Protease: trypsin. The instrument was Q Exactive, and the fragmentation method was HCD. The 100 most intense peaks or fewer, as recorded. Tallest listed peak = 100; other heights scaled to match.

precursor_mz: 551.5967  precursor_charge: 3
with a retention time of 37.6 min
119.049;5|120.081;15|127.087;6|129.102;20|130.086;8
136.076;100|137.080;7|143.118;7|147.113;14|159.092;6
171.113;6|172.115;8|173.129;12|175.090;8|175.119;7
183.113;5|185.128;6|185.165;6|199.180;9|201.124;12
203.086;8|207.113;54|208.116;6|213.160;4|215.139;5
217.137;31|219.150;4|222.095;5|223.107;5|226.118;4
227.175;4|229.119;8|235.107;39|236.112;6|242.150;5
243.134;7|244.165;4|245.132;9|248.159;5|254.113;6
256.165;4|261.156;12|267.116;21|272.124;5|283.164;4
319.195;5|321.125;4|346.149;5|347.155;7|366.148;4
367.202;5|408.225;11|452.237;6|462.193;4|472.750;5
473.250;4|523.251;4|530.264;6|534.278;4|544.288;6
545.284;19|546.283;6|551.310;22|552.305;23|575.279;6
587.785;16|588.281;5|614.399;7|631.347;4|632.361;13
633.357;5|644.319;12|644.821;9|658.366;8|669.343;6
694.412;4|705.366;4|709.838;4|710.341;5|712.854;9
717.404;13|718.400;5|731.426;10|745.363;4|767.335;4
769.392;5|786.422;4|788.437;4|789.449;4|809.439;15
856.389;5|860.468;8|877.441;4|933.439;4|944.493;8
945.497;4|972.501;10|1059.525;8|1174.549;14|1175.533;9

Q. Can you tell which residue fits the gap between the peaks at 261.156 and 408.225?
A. A residue mass of 147.068, that of phenylalanine (F), matches the observed gap of 147.069.

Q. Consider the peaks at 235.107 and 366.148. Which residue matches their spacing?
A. The residue matching the gap of 131.041 is methionine (M), residue mass 131.040.

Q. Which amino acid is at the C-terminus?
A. K = lysine.

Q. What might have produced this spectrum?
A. YAMLDDGTQIHFNK (confident)

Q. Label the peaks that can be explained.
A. imm F 120.08, y1-H2O 129.10, y1-NH3 130.09, imm Y 136.08, imm Y 13C 137.08, y1 147.11, internal AM-CO 175.09, internal LD-CO 201.12, internal AM 203.09, a2 207.11, a2 13C 208.12, internal ML-CO 217.14, internal LD 229.12, b2 235.11, b2 13C 236.11, internal ML 245.13, y2 261.16, b3 366.15, y3 408.23, y8 2+ 472.75, y8 2+ 13C 473.25, y9 2+ 530.26, y4 545.28, y4 13C 546.28, y10 2+ 587.79, y10 2+ 13C 588.28, y11 2+ 644.32, y11 2+ 13C 644.82, y5 658.37, y12 2+ 709.84, y12 2+ 13C 710.34, y13 2+ 745.36, y6-NH3 769.39, y6 786.42, y8 944.49, y8 13C 945.50, y9 1059.53, y10 1174.55
Another precursor seems to contribute: AGLEVGDVITK, charge 2, m/z 551.31; its peaks: b3 242.15, y2 248.16, y6 632.36, y7 731.43, y8 860.47